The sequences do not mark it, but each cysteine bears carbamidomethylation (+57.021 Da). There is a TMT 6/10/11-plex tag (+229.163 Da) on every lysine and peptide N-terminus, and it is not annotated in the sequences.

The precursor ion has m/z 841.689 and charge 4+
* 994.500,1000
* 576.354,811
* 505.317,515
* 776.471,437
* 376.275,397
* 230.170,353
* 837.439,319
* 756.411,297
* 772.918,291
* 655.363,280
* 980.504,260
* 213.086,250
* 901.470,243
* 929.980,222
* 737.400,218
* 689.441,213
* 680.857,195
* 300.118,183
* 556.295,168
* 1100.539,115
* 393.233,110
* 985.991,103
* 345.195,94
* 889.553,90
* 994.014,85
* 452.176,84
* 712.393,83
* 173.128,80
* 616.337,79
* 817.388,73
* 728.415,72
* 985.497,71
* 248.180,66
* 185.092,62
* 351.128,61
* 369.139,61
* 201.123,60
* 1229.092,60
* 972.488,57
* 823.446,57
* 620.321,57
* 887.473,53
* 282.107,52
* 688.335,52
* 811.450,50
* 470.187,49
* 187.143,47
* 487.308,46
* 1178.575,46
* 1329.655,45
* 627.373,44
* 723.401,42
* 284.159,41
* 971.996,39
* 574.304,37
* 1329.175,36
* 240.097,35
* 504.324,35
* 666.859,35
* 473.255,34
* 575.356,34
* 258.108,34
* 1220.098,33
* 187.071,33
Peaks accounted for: 376.275 (y(1) +K); 505.317 (y(2) +E); 576.354 (y(3) +A); 689.441 (y(4) +L); 776.471 (y(5) +S); 889.553 (y(6) +L); 345.195 (b(1) +D); 473.255 (b(2) +Q); 574.304 (b(3) +T); 817.388 (b(5) +NE); 616.337 (b(7)(2+) +GK); 680.857 (b(8)(2+) +E); 737.400 (b(9)(2+) +L); 772.918 (b(10)(2+) +A); 837.439 (b(11)(2+) +E); 901.470 (b(12)(2+) +Q); 929.980 (b(13)(2+) +G); 994.500 (b(14)(2+) +E); 1100.539 (b(16)(2+) +PD); 487.308 (y(2)-18); 994.014 (y(17)-17(2+)); 556.295 (b(3)-18); 985.497 (b(14)-18(2+)); 985.991 (b(14)-17(2+)); 1178.575 (b(18)-18(2+)); 1229.092 (b(19)-18(2+)); 173.128 (internal LS-28); 185.092 (internal PD-28); 187.071 (internal EG); 201.123 (internal LS); 213.086 (internal PD); 240.097 (internal EQ-18); 258.108 (internal EQ); 282.107 (internal PDS-18); 300.118 (internal PDS); 230.170 (whole tag)
Leading candidate: DQTNEGKELAEQGEPDSSTLSLAEK
Confidence: 0.99
Molecular formula: C133[13C]12H238N33[15N]3O54
Calculated monoisotopic mass: 3362.7298 Da
Bonds covered: 19 of 24
Measured neutral mass: 3362.727 Da
Stretches of unproven order: N4-E5, G6-K7, P15-D16, S17-T19

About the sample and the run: The sample was taken from Homo sapiens. Experimental condition: strain: SaOS-2; material: osteosarcoma cells; tmt mix: MST4 overexpression and empty vector control, three replicates each. Digestion: trypsin. These are HCD spectra acquired on Orbitrap Fusion.